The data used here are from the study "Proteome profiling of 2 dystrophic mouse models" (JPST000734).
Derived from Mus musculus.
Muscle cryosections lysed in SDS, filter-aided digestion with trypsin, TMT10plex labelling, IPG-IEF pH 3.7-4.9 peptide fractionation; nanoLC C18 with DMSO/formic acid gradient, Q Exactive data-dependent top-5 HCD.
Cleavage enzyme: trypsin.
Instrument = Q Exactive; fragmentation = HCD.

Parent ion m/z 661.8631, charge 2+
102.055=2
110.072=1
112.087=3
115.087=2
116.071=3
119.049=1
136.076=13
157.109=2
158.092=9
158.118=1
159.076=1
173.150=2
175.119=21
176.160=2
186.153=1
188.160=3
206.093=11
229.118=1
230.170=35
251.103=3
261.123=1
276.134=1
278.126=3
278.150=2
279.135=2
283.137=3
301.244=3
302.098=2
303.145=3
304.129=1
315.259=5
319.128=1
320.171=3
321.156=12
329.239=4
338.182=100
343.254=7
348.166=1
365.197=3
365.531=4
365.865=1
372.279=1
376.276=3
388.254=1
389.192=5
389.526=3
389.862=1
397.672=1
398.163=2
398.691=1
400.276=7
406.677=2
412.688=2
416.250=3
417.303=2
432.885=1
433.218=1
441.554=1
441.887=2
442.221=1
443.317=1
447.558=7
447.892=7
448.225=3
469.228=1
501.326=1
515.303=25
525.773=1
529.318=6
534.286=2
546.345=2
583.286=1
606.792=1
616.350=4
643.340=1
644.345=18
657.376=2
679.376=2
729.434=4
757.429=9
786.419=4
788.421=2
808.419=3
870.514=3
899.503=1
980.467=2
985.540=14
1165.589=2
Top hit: (tmt)-LGDEILDYR - very strong, 99%
Modified residues: a TMT 6/10/11-plex tag on the N-terminus
Mass error: +2.7 ppm
Explained intensity: 68%
Bonds covered: 8 of 8
Source protein: Actin-binding LIM protein 2 (Ablim2, Q8BL65)
Protein positions: 303-311
Order not shown by the fragments: none
Annotation:
y1: 175.119
y2: 338.182
y5: 679.376
y6: 808.419
y8: 980.467
b1: 343.254
b2: 400.276
b3: 515.303
b4: 644.345
b5: 757.429
b6: 870.514
b7: 985.540
y1-H2O: 157.109
y1-NH3: 158.092
y2-H2O: 320.171
y2-NH3: 321.156
a1: 315.259
a2: 372.279
a4: 616.350
a5: 729.434
int(LD): 229.118
int(GDE): 302.098
E immonium: 102.055
R-NH3 immonium: 112.087
Y immonium: 136.076
intact tag: 230.170